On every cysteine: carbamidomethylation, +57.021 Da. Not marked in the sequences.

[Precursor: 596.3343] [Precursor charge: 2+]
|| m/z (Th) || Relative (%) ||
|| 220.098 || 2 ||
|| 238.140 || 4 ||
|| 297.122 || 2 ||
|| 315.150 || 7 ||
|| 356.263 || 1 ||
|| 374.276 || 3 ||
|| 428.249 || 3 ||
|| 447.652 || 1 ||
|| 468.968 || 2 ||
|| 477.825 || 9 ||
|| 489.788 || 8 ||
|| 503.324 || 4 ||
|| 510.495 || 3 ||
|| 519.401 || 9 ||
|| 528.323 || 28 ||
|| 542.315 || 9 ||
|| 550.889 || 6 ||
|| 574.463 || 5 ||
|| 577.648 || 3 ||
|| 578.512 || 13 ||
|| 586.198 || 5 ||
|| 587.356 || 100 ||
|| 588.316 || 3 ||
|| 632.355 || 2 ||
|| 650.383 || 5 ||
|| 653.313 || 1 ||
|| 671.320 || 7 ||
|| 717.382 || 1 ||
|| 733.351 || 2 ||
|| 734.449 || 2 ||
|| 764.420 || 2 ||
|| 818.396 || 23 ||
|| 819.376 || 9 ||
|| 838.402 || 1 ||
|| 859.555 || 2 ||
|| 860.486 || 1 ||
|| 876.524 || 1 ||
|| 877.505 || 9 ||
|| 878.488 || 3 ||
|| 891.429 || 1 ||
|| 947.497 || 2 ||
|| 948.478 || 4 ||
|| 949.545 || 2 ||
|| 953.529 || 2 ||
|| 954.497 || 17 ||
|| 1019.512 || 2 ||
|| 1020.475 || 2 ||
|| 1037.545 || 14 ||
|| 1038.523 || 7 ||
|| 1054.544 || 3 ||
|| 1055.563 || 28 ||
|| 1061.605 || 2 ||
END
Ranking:
1. K(+8.01)TK(+8.01)FENLCK(+8.01) 0.99
Modified residues: a heavy SILAC label on K1, a heavy SILAC label on K3 and a heavy SILAC label on K9
Share of listed intensity explained: 36%
Bond coverage: 8 of 8
Neutral mass: 1190.654 Da
Order not shown by the fragments: none
Fragment assignments:
| m/z | ion |
|---|---|
| 315.150 | y2 |
| 356.263 | b3-H2O |
| 374.276 | b3 |
| 428.249 | y3 |
| 503.324 | b4-H2O |
| 632.355 | b5-H2O |
| 650.383 | b5 |
| 653.313 | y5-H2O |
| 671.320 | y5 |
| 764.420 | b6 |
| 818.396 | y6 |
| 860.486 | b7-NH3 |
| 877.505 | b7 |
| 954.497 | y7 |
| 1019.512 | b8-H2O |
| 1020.475 | b8-NH3 |
| 1037.545 | b8 |
| 1038.523 | y8-NH3 |
| 1055.563 | y8 |

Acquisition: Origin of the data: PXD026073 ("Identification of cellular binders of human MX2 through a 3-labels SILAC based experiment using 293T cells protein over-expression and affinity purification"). Material from Homo sapiens was analysed. The sample: strain: 293T; material: cell lysate; extract: streptavidin affinity purification. The proteins were cleaved with trypsin. The instrument used was LTQ Orbitrap Velos. These are deconvoluted peaks, so an ion of higher charge, the precursor included, can appear at its 1+ m/z.